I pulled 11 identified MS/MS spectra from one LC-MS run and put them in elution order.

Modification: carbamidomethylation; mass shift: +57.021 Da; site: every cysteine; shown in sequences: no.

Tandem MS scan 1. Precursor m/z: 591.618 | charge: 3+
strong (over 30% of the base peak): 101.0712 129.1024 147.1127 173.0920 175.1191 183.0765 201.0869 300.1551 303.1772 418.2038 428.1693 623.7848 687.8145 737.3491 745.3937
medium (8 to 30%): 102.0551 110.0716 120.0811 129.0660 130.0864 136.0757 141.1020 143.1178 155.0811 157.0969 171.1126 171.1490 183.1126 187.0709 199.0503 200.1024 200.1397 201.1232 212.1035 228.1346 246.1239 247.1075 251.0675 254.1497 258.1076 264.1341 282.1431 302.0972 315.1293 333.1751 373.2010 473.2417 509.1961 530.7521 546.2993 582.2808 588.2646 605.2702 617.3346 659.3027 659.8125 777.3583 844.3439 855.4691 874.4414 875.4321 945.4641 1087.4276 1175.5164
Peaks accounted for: 175.12 (y1) | 303.18 (y3) | 418.20 (y4) | 546.30 (y5) | 617.33 (y6) | 745.39 (y8) | 373.20 (y8++) | 874.44 (y9) | 945.46 (y10) | 473.24 (y10++) | 530.75 (y11++) | 1175.52 (y12) | 588.26 (y12++) | 623.78 (y13++) | 659.30 (y14++) | 687.81 (y15++) | 737.35 (y16++) | 201.09 (b2) | 300.16 (b3) | 183.08 (b2-H2O) | 282.14 (b3-H2O) | 102.06 (a1) | 173.09 (a2) | 101.07 (int. GA-CO) | 129.07 (int. GA) | 129.10 (int. VG-CO) | 143.12 (int. AV-CO) | 157.10 (int. VG) | 171.11 (int. AV) | 187.07 (int. AD) | 200.10 (int. GAA) | 200.14 (int. AK) | 228.13 (int. VGA) | 258.11 (int. AAD) | 302.10 (int. ADD) | 315.13 (int. GAAD)
First choice: EAVVGAADDAEGAAKDAGR
Certainty: very strong, 99%
Other candidates: nothing close

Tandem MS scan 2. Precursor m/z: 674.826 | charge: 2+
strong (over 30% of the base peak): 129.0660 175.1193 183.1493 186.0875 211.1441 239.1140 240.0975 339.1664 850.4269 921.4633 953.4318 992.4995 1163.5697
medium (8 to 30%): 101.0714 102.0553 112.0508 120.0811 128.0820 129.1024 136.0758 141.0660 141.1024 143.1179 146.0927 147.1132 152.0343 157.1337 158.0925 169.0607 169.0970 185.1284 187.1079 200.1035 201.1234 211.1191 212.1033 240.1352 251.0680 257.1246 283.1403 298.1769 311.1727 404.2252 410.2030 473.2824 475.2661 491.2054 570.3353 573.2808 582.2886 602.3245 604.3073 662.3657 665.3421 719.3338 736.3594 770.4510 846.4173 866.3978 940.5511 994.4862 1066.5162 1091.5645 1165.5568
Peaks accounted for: 175.12 (y1) | 404.23 (y4) | 475.27 (y5) | 604.31 (y6) | 719.33 (y7) | 866.40 (y8) | 953.43 (y9) | 1066.52 (y10) | 1163.57 (y11) | 582.29 (y11++) | 186.09 (b2) | 283.14 (b3) | 573.28 (y11-H2O++) | 169.06 (b2-NH3) | 158.09 (a2) | 298.18 (int. PLS) | 101.07 (imm Q) | 102.06 (imm E) | 120.08 (imm F)
First choice: GQPLSFDEAAASR
Certainty: very strong, 99%
Other candidates: nothing close
Further peaks fit a co-eluting peptide: QQVAAGMGIYGPR [z=2] - 257.12 (b2) | 662.37 (y6) | 850.43 (y8) | 921.46 (y9) | 992.50 (y10) | 1091.56 (y11)

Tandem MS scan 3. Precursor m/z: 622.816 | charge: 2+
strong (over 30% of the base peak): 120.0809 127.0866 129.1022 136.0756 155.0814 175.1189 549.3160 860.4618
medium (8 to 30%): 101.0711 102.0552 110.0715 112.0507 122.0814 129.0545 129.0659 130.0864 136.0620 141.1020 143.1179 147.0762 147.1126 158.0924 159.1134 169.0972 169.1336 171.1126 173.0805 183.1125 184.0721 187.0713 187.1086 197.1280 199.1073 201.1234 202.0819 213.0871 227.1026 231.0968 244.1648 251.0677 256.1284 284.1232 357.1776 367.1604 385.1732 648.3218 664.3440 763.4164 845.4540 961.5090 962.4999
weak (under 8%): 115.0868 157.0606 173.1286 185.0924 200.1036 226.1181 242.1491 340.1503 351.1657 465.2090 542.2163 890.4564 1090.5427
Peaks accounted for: 175.12 (y1) | 549.32 (y5) | 664.34 (y6) | 763.42 (y7) | 860.46 (y8) | 961.51 (y9) | 1090.54 (y10) | 155.08 (b2) | 284.12 (b3) | 385.17 (b4) | 158.09 (y1-NH3) | 367.16 (b4-H2O) | 127.09 (a2) | 256.13 (a3) | 357.18 (a4) | 169.13 (int. PV-CO) | 171.11 (int. TP-CO) | 197.13 (int. PV) | 199.11 (int. TP) | 213.09 (int. ET-H2O) | 227.10 (int. PE) | 231.10 (int. ET) | 102.06 (imm E) | 120.08 (imm F)
First choice: GPETPVDGGFLR
Certainty: very strong, 99%
Other candidates: nothing close

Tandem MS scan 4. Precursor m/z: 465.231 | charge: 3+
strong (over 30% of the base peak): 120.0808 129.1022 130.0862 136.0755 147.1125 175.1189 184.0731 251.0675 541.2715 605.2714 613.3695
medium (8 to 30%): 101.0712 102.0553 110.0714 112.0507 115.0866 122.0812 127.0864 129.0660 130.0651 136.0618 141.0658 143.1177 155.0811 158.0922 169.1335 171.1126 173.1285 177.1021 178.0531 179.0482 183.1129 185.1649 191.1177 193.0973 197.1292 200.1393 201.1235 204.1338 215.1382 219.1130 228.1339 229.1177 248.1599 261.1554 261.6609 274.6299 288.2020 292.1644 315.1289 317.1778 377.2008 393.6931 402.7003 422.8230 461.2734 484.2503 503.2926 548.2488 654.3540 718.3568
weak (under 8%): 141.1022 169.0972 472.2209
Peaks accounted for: 175.12 (y1) | 548.25 (y4) | 274.63 (y4++) | 605.27 (y5) | 718.36 (y6) | 219.11 (b2) | 158.09 (y1-NH3) | 484.25 (y4-CH4SO) | 541.27 (y5-CH4SO) | 654.35 (y6-CH4SO) | 191.12 (a2) | 102.06 (imm E) | 120.08 (imm F)
First choice: FAGADTLLGPEM(ox)R
Certainty: strong, 90%
Other candidates: nothing close

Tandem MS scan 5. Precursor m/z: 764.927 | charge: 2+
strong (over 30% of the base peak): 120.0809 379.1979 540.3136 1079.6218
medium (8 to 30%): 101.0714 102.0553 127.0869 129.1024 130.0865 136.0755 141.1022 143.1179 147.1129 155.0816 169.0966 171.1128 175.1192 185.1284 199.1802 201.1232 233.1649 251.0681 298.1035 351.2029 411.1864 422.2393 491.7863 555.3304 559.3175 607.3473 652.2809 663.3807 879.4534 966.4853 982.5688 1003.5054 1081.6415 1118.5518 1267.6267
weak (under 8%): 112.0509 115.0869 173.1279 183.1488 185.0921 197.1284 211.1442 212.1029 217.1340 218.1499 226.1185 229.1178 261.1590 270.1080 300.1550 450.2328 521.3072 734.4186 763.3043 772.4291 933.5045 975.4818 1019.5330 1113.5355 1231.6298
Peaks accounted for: 147.11 (y1) | 218.15 (y2) | 559.32 (y6) | 772.43 (y8) | 982.57 (y10) | 491.79 (y10++) | 1079.62 (y11) | 540.31 (y11++) | 379.20 (b4) | 450.23 (b5) | 129.10 (y1-H2O) | 130.09 (y1-NH3) | 201.12 (y2-NH3) | 351.20 (a4) | 422.24 (a5) | 521.31 (int. PPLNV) | 101.07 (imm Q)
First choice: (pyro)-QGLPAPPLNVAAAQAK
Certainty: strong, 90%
Other candidates: nothing close
Further peaks fit a co-eluting peptide: FLGPFSGNTPSYLK [z=2] - 261.16 (b2) | 607.35 (y5) | 879.45 (y8) | 966.49 (y9) | 1267.63 (y12)

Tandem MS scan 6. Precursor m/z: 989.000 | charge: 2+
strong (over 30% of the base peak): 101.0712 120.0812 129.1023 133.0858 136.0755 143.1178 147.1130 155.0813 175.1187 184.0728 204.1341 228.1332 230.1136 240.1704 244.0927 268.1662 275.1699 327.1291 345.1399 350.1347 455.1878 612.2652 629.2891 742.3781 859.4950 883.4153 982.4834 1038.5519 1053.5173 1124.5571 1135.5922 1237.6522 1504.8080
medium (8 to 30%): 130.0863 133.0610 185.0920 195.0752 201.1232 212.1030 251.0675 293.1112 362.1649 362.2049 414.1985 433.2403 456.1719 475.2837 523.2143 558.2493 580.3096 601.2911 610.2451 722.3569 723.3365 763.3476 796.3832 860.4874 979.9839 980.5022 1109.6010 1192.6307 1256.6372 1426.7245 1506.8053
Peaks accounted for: 147.11 (y1) | 275.17 (y2) | 362.20 (y3) | 433.24 (y4) | 580.31 (y5) | 796.38 (y7) | 883.42 (y8) | 982.48 (y9) | 1053.52 (y10) | 1124.56 (y11) | 1237.65 (y12) | 1504.81 (y15) | 230.11 (b2) | 345.14 (b3) | 129.10 (y1-H2O) | 130.09 (y1-NH3) | 212.10 (b2-H2O) | 327.13 (b3-H2O) | 455.19 (b4-H2O) | 456.17 (b4-NH3) | 610.25 (b6-NH3) | 723.34 (b7-NH3) | 101.07 (a1) | 155.08 (int. PG) | 244.09 (int. DQ) | 268.17 (int. PGI) | 120.08 (imm F)
First choice: QTDQPGIIAAVSSEFASQK
Certainty: very strong, 99%
Other candidates: nothing close

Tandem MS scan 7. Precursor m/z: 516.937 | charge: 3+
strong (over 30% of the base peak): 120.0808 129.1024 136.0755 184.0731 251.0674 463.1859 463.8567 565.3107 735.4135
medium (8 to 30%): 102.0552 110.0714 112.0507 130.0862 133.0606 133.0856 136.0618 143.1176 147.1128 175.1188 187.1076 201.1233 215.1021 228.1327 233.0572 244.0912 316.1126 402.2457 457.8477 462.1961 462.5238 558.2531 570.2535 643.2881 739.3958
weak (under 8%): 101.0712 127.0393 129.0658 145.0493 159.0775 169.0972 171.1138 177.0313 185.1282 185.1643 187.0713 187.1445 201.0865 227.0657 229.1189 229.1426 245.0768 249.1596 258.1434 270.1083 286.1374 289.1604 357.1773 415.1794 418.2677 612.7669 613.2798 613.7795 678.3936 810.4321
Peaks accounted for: 175.12 (y1) | 289.16 (y2) | 402.25 (y3) | 565.31 (y4) | 678.39 (y5) | 735.41 (y6) | 244.09 (b2) | 357.18 (b3) | 227.07 (b2-NH3) | 228.13 (int. AVG) | 101.07 (imm Q) | 136.08 (imm Y)
First choice: DQLTDAAVGIYLNR
Certainty: very strong, 99%
Other candidates: nothing close

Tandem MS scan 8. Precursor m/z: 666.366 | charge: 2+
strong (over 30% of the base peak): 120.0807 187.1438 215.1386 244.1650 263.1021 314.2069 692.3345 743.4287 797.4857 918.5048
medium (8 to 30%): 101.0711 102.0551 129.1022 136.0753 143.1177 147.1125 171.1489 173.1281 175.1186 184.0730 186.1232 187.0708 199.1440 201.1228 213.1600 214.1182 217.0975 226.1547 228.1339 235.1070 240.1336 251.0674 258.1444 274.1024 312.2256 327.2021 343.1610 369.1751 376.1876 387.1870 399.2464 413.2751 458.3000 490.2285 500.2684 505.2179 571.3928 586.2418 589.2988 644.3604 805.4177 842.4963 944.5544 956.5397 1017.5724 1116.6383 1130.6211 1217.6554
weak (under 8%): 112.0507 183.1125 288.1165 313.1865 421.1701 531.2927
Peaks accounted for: 147.11 (y1) | 244.17 (y2) | 458.30 (y4) | 644.36 (y6) | 743.43 (y7) | 842.50 (y8) | 956.54 (y9) | 263.10 (b2) | 376.19 (b3) | 490.23 (b4) | 589.30 (b5) | 129.10 (y1-H2O) | 226.15 (y2-H2O) | 235.11 (a2) | 288.12 (int. ADT) | 313.19 (int. NVV) | 327.20 (int. INV) | 343.16 (int. DIN) | 387.19 (int. VADT) | 120.08 (imm F)
First choice: FDINVVADTLPK
Certainty: very strong, 99%
Other candidates: nothing close

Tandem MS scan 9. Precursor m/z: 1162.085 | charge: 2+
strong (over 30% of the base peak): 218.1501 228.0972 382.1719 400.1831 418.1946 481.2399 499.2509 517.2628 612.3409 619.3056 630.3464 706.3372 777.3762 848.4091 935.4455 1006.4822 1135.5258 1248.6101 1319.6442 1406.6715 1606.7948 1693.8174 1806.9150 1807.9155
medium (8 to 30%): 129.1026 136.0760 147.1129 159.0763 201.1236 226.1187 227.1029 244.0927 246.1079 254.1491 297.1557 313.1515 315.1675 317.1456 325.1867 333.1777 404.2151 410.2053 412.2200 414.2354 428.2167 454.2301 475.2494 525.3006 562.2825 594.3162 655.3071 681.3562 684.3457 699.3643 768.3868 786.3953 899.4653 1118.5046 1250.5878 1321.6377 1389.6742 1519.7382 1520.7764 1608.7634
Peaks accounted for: 147.11 (y1) | 218.15 (y2) | 333.18 (y3) | 404.22 (y4) | 475.25 (y5) | 562.28 (y6) | 619.31 (y7) | 706.34 (y8) | 777.38 (y9) | 848.41 (y10) | 935.45 (y11) | 1006.48 (y12) | 1135.53 (y13) | 1248.61 (y14) | 1319.64 (y15) | 1406.67 (y16) | 1606.79 (y18) | 1693.82 (y19) | 1806.92 (y20) | 246.11 (b3) | 317.15 (b4) | 418.19 (b5) | 517.26 (b6) | 630.35 (b7) | 129.10 (y1-H2O) | 201.12 (y2-NH3) | 315.17 (y3-H2O) | 1118.50 (y13-NH3) | 228.10 (b3-H2O) | 400.18 (b5-H2O) | 499.25 (b6-H2O) | 612.34 (b7-H2O) | 699.36 (b8-H2O) | 786.40 (b9-H2O) | 159.08 (int. SA) | 1807.92 (y20 13C)
First choice: SSAATVLSSLSALEASAASGSAADAK
Certainty: very strong, 99%
Other candidates: nothing close

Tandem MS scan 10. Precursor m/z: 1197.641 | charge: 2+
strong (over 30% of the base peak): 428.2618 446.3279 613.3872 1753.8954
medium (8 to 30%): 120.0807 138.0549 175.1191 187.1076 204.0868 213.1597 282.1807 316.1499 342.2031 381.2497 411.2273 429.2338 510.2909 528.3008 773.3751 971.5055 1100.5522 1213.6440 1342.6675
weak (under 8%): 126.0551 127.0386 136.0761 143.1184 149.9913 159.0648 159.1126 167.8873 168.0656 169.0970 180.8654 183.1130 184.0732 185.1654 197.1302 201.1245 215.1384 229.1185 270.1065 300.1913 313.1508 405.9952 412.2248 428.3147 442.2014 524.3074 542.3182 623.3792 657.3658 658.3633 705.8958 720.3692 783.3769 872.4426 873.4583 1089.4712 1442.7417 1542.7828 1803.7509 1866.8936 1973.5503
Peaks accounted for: 175.12 (y1) | 428.26 (y4) | 773.38 (y7) | 872.44 (y8) | 971.51 (y9) | 1100.55 (y10) | 1213.64 (y11) | 1342.67 (y12) | 1542.78 (y14) | 1753.90 (y16) | 213.16 (b2) | 300.19 (b3) | 528.30 (b5) | 411.23 (y4-NH3) | 282.18 (b3-H2O) | 381.25 (b4-H2O) | 510.29 (b5-H2O) | 623.38 (b6-H2O) | 185.17 (a2) | 159.11 (int. SV-CO) | 169.10 (int. SV-H2O) | 183.11 (int. IS-H2O) | 187.11 (int. SV) | 201.12 (int. IS) | 229.12 (int. VE) | 270.11 (int. DPG) | 313.15 (int. PNT) | 316.15 (int. SVE) | 342.20 (int. VEL) | 429.23 (int. ISVE)
First choice: VISVELPNTVELEVVETDPGVR
Certainty: very strong, 99%
Other candidates: nothing close

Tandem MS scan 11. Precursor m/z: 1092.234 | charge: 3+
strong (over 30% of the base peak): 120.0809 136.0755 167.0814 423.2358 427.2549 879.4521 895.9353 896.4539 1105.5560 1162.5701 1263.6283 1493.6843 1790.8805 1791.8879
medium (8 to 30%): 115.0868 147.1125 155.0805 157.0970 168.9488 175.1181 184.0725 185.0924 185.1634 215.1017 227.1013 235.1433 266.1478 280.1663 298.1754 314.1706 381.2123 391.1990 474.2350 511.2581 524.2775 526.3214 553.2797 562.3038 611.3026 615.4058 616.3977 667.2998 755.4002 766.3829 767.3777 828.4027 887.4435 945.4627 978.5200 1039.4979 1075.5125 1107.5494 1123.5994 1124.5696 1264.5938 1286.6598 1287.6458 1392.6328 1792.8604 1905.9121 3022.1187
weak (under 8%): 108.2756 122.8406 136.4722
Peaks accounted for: 175.12 (y1) | 423.24 (y3) | 667.30 (y5) | 766.38 (y6) | 879.45 (y7) | 1105.56 (y9) | 553.28 (y9++) | 1162.57 (y10) | 1263.63 (y11) | 1493.68 (y13) | 1790.88 (y16) | 895.94 (y16++) | 945.46 (y17++) | 215.10 (b2) | 314.17 (b3) | 427.25 (b4) | 526.32 (b5) | 1123.60 (b11) | 1286.66 (b12) | 887.44 (y16-NH3++) | 978.52 (b10-NH3) | 155.08 (int. GP) | 157.10 (int. PS-CO) | 167.08 (int. PS-H2O) | 185.09 (int. PS) | 227.10 (int. PE) | 280.17 (int. PSI-H2O) | 298.18 (int. PSI) | 391.20 (int. VQY) | 120.08 (imm F) | 136.08 (imm Y) | 1791.89 (y16 13C)
First choice: VDVLVNNAAVQYVVPSITETGPEIVEDTFR
Certainty: very strong, 99%
Other candidates: nothing close

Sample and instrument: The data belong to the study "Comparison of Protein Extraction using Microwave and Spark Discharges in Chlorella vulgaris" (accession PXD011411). This sample is of Chlorella vulgaris origin. Sample details: material: whole cells; treatment: spark discharge; extract: pellet; time: directly processed. The proteins were cleaved with trypsin. MS/MS on Q Exactive, fragmentation by HCD.